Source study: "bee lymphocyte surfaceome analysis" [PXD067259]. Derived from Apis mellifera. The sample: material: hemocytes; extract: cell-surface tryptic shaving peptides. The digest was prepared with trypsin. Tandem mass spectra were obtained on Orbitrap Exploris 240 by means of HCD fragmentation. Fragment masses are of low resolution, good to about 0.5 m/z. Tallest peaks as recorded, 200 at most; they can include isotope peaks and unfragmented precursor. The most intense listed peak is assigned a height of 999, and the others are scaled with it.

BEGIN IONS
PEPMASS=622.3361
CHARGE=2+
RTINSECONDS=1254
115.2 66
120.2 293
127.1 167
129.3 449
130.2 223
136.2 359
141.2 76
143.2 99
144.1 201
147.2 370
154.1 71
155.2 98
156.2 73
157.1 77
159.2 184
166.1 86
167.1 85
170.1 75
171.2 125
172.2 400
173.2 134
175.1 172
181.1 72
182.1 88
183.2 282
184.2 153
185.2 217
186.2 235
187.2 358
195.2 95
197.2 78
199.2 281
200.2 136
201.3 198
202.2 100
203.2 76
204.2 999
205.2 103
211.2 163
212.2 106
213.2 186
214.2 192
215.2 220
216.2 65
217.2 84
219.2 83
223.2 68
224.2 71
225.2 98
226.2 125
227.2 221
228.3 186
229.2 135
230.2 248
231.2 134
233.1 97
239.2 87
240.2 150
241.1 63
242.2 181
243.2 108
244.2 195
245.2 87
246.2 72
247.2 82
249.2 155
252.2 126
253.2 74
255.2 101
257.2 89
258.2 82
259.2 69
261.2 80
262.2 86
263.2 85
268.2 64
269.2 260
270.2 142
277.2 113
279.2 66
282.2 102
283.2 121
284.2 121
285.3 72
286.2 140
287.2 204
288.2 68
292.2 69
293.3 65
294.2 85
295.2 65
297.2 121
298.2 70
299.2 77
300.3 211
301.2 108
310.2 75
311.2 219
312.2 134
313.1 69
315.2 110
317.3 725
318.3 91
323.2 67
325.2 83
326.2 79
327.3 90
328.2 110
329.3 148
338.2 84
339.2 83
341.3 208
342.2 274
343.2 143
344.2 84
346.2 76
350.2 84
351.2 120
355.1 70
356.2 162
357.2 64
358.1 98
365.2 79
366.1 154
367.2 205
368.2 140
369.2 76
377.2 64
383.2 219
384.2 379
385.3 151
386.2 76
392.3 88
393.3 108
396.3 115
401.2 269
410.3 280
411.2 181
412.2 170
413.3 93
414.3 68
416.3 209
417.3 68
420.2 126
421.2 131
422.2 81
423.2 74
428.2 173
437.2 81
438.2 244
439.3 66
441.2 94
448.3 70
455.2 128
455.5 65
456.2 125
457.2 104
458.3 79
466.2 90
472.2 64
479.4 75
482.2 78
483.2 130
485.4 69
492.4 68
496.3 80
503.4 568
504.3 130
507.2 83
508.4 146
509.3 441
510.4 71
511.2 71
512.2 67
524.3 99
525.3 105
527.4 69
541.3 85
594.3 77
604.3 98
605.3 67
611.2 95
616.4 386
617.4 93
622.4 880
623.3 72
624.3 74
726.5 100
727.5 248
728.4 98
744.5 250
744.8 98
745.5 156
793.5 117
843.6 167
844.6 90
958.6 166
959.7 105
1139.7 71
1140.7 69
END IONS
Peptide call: NGNDVQISVIGK
Conf.: confident
Formula: C52H90N16O19
Theoretical neutral mass: 1242.6568 Da
Precursor mass error: +0.7 ppm
Matched intensity: 25%
Cleavages seen: 10 of 11
Species: Apis mellifera
Precursor neutral mass: 1242.658 Da
Marked peaks:
y2	204.2
y3	317.3
y5	503.4
b2	172.2
y6	616.4
b4-NH3	384.2
y1	147.2
b4	401.2
b3-NH3	269.2
y7	744.5
y2-H2O	186.2
b4-H2O	383.2
y4	416.3
a2	144.1
y8	843.6
y9	958.6
b3	286.2
y5 isotope	504.3
b5-NH3	483.2
y9 isotope	959.7
b2-NH3	155.2
y6 isotope	617.4
y8 isotope	844.6
b5-H2O	482.2
y3-H2O	299.2
b2-H2O	154.1
y5-H2O	485.4
y4 isotope	417.3
b3-H2O	268.2
a5	472.2